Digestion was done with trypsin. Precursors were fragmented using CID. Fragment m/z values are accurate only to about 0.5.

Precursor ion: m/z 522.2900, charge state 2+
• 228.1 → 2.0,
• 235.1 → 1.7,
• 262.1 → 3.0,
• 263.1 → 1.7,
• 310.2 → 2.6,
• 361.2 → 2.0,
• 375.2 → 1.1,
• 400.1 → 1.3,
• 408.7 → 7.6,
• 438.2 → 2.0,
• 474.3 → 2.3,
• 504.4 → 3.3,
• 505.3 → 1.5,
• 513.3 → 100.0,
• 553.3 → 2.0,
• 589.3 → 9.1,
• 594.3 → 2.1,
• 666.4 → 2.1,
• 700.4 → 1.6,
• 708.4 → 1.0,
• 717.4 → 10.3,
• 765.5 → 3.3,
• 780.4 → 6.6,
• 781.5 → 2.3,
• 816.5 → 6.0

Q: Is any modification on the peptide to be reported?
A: No.

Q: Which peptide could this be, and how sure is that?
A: QVVQDLVDK [0.99]

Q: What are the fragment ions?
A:
228.1: b2
262.1: y2
310.2: b3-NH3
361.2: y3
408.7: y7^2+
474.3: y4
513.3: parent-H2O^2+
589.3: y5
666.4: b6-NH3
717.4: y6
765.5: b7-NH3
816.5: y7

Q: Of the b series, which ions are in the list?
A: b2.

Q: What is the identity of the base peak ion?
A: m/z 513.3 is parent-H2O^2+: the whole peptide after loss of water.

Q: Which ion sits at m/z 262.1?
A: That peak, m/z 262.1, is y2: the last 2 residues (DK), charge 1+.